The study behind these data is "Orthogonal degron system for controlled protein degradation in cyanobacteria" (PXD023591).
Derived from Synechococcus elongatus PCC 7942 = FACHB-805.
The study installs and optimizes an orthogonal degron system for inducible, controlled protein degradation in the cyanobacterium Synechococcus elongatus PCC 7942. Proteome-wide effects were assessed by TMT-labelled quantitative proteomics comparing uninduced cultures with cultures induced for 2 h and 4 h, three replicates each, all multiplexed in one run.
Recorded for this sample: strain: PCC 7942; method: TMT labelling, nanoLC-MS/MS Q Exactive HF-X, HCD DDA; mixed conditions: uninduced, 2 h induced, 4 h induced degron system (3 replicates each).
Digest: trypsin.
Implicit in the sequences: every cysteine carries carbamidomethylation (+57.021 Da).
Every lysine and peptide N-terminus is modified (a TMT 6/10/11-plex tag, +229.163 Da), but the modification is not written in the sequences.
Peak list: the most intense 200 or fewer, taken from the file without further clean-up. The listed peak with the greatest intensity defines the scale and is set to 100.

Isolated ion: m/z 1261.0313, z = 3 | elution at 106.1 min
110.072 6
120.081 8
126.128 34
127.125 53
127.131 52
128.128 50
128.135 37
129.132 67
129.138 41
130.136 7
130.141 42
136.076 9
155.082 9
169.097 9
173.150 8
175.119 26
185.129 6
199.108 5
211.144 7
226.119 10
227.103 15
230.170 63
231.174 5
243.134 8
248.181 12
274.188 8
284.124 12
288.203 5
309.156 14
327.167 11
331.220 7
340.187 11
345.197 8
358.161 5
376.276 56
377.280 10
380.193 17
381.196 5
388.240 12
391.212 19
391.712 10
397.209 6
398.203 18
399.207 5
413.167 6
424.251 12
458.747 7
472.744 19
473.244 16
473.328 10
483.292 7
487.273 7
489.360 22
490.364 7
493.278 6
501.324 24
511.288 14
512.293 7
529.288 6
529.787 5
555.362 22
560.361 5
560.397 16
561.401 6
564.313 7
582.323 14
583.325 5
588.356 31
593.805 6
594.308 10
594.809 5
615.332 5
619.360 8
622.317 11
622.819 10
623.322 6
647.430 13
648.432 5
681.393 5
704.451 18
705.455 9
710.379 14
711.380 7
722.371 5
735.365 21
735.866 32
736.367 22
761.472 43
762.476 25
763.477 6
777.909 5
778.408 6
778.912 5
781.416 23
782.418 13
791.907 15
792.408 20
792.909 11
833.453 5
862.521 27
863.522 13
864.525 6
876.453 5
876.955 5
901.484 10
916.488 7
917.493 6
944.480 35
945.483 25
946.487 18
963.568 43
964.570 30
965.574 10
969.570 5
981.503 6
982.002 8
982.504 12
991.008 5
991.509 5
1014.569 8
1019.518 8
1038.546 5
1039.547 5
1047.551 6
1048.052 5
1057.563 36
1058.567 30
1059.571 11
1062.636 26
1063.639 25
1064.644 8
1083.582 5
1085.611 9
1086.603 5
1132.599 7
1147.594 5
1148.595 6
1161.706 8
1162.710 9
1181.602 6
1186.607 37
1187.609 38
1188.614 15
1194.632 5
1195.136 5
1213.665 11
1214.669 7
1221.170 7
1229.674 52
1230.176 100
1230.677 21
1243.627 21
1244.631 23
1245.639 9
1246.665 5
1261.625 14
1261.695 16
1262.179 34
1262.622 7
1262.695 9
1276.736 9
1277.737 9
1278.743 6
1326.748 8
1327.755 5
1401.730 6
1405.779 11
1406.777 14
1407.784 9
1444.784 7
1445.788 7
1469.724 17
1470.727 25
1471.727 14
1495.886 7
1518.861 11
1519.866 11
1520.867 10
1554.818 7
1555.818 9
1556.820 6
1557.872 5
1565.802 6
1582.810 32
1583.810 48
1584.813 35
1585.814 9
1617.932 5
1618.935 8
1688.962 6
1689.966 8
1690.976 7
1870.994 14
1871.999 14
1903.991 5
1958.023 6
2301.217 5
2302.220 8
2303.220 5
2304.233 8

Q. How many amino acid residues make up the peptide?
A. 34 amino acid residues.

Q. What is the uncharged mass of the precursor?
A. 3780.072 Da, i.e. (m/z − 1.00728) × 3.

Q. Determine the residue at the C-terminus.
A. Lysine, K.

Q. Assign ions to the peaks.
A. y1 376.28, y2 489.36, y3 560.40, y4 647.43, y5 704.45, y6 761.47, y7 862.52, y8 963.57, y9 1062.64, y10 1161.71, y11 1276.74, y12 1405.78, y13 1518.86, y14 1617.93, y15 1688.96, b2 424.25, b4 582.32, b5 710.38, b6 781.42, b6 2+ 391.21, b7 944.48, b7 2+ 472.74, b8 1057.56, b8 2+ 529.29, b9 1186.61, b9 2+ 593.81, b10 1243.63, b10 2+ 622.32, b12 1469.72, b12 2+ 735.37, b13 1582.81, b13 2+ 791.91, b4-H2O 564.31, b18-H2O 2+ 981.50, a7 916.49, a13 1554.82, internal GP 155.08, internal PA 169.10, internal AI 185.13, internal PE-CO 199.11, internal LP 211.14, internal PAG 226.12, internal PE 227.10, internal IE 243.13, internal EGP 284.12, internal PAGT 327.17, internal PEL 340.19, internal LED 358.16, internal IEGP 397.21, internal PAGTA 398.20, internal EGPE 413.17, internal PAGTAI 511.29, H immonium 110.07, Y immonium 136.08, whole tag 230.17, reporter ion 126.13, reporter ion 127.13, reporter ion 127.13, reporter ion 128.13, reporter ion 128.14, reporter ion 129.13, reporter ion 129.14, reporter ion 130.14, reporter ion 130.14, whole tag isotope 231.17, y1 isotope 377.28, b6 2+ isotope 391.71, internal PAGTA isotope 399.21, b7 2+ isotope 473.24, y2 isotope 490.36, internal PAGTAI isotope 512.29, b8 2+ isotope 529.79, y3 isotope 561.40, b4 isotope 583.33, b10 2+ isotope 622.82, b10 2+ 2nd isotope 623.32, y4 isotope 648.43, y5 isotope 705.46, b5 isotope 711.38, b12 2+ isotope 735.87, b12 2+ 2nd isotope 736.37, y6 isotope 762.48, y6 2nd isotope 763.48, b6 isotope 782.42, b13 2+ isotope 792.41, b13 2+ 2nd isotope 792.91, y7 isotope 863.52, y7 2nd isotope 864.53, a7 isotope 917.49, b7 isotope 945.48, b7 2nd isotope 946.49, y8 isotope 964.57, y8 2nd isotope 965.57, b18-H2O 2+ isotope 982.00, b18-H2O 2+ 2nd isotope 982.50, b8 isotope 1058.57, b8 2nd isotope 1059.57, y9 isotope 1063.64, y9 2nd isotope 1064.64, y10 isotope 1162.71, b9 isotope 1187.61, b9 2nd isotope 1188.61, b10 isotope 1244.63, b10 2nd isotope 1245.64, y11 isotope 1277.74, y11 2nd isotope 1278.74, y12 isotope 1406.78, y12 2nd isotope 1407.78, b12 isotope 1470.73, b12 2nd isotope 1471.73, y13 isotope 1519.87, y13 2nd isotope 1520.87, a13 isotope 1555.82, a13 2nd isotope 1556.82, b13 isotope 1583.81, b13 2nd isotope 1584.81, b13 3rd isotope 1585.81, y14 isotope 1618.94, y15 isotope 1689.97, y15 2nd isotope 1690.98

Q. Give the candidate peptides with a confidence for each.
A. GHGTQAYIEGPELPAGTAIAVLEDVVTTGGSALK, probability 90%
Likely also present: TGLSPSELAQIIGEYDALM[Oxidation]LR (2+), giving y1 175.12, y2 288.20, b2 388.24, b3 501.32, b4 588.36, y5 619.36, b7 901.48, b8 1014.57, b9 1085.61, b10 1213.67, b11 1326.75, b16 1903.99